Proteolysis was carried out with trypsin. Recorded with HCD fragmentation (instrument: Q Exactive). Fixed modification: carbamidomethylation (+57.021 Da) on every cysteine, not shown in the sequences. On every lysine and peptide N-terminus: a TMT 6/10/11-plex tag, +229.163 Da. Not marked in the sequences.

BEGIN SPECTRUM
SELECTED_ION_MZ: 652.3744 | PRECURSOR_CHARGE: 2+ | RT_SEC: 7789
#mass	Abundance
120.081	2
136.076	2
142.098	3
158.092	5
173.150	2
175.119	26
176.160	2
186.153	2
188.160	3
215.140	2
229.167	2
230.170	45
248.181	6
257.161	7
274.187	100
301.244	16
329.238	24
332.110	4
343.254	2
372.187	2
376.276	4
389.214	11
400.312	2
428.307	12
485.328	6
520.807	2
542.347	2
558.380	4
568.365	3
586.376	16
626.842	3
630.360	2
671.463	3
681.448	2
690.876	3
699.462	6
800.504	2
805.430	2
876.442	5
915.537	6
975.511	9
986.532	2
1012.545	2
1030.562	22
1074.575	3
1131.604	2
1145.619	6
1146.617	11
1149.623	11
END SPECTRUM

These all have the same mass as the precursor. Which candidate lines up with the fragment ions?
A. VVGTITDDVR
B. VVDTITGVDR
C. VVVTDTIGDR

A: VVGTITDDVR. How many b and y ions does each candidate match? 13 for A, 7 for B and 5 for C.

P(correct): 0.99
Identified fragments:
158.092 → y1-NH3
175.119 → y1
215.140 → int. TI
230.170 → tag ion
257.161 → y2-NH3
274.187 → y2
301.244 → a1
329.238 → b1
332.110 → int. TDD
372.187 → y3-NH3
389.214 → y3
400.312 → a2
428.307 → b2
485.328 → b3
558.380 → a4
568.365 → b4-H2O
586.376 → b4
671.463 → a5
681.448 → b5-H2O
699.462 → b5
800.504 → b6
876.442 → y8
915.537 → b7
975.511 → y9
1012.545 → b8-H2O
1030.562 → b8